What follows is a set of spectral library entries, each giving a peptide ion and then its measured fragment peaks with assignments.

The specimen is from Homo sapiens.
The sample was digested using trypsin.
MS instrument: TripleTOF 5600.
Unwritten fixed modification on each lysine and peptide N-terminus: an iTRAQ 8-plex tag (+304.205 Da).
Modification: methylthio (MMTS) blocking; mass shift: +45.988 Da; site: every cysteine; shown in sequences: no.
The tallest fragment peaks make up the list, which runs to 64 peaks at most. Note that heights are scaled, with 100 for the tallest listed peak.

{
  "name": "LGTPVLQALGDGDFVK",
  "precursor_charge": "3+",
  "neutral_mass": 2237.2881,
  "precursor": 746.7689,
  "mz": [1582.450, 1369.838, 1324.688, 1311.681, 1310.604, 1271.567, 1225.626, 1187.703, 1155.676, 1124.614, 1105.570, 1085.665, 1084.681, 1083.662, 1056.503, 1041.536, 1023.537, 1013.635, 1005.480, 980.618, 951.530, 885.569, 879.486, 869.503, 836.500, 813.478, 773.474, 772.484, 744.484, 697.443, 632.362, 577.377, 576.362, 558.345, 552.362, 550.387, 548.364, 542.840, 532.360, 475.321, 451.320, 443.301, 438.259, 434.279, 420.242, 418.300, 386.749, 376.250, 345.117, 313.194, 305.215, 242.151, 223.206, 221.194, 219.197, 215.130, 203.184, 201.184, 200.101, 172.107, 147.111, 145.109, 143.103],
  "intensity": [2, 5, 5, 5, 5, 5, 7, 5, 5, 5, 5, 11, 16, 7, 5, 30, 7, 18, 5, 7, 5, 41, 7, 7, 9, 7, 18, 100, 11, 19, 9, 11, 63, 25, 15, 23, 11, 14, 11, 23, 84, 11, 11, 14, 11, 38, 11, 14, 16, 14, 11, 29, 14, 14, 18, 11, 18, 65, 11, 11, 20, 27, 18],
  "label": ["", "", "", "", "", "", "", "", "", "", "", "", "b_8+", "", "", "y_7+", "y_7-H2O+", "b_7+", "", "", "", "b_6+", "", "y_5+", "", "", "", "b_5+", "", "y_3+", "", "", "b_3+", "b_3-H2O+", "", "y_2+", "a_3+", "", "", "b_2+", "y_1+", "", "", "", "", "b_1+", "", "", "", "", "intact tag", "internal LQ", "", "", "", "", "", "", "internal QA", "internal QA-CO", "", "", ""]
}
Estimated confidence: high

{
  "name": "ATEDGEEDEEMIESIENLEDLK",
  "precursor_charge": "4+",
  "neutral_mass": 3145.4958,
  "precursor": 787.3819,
  "mz": [1578.801, 1542.634, 1540.600, 1522.655, 1513.636, 1500.820, 1484.484, 1482.478, 1476.794, 1409.597, 1280.528, 1252.559, 1164.631, 1151.518, 1151.446, 1134.509, 1101.586, 1059.443, 1036.553, 1036.471, 999.437, 949.613, 921.579, 908.420, 907.394, 817.445, 808.463, 790.436, 778.379, 751.233, 721.408, 721.333, 679.419, 674.235, 588.341, 565.406, 564.415, 554.263, 548.394, 451.315, 450.308, 396.193, 376.249, 374.127, 357.181, 330.168, 312.149, 305.211, 245.082, 243.134, 221.195, 219.192, 201.181, 201.123, 147.111, 131.077, 130.052],
  "intensity": [5, 9, 9, 4, 4, 4, 4, 4, 4, 13, 9, 9, 9, 22, 13, 9, 9, 9, 4, 13, 9, 9, 9, 13, 9, 9, 45, 18, 22, 13, 13, 15, 40, 13, 13, 18, 31, 13, 9, 100, 22, 18, 45, 18, 13, 13, 22, 18, 24, 27, 18, 49, 27, 22, 22, 13, 13],
  "label": ["", "", "b_11+", "", "", "", "", "", "y_10-NH3+", "b_10+", "b_9+", "", "y_7+", "b_8+", "", "", "", "", "", "b_7+", "", "", "", "", "", "", "y_4+", "", "b_5+", "", "", "", "y_3+", "", "", "", "", "", "", "y_1+", "", "", "b_1+", "", "", "", "", "intact tag", "", "", "", "", "", "", "", "", ""]
}
Estimated confidence: high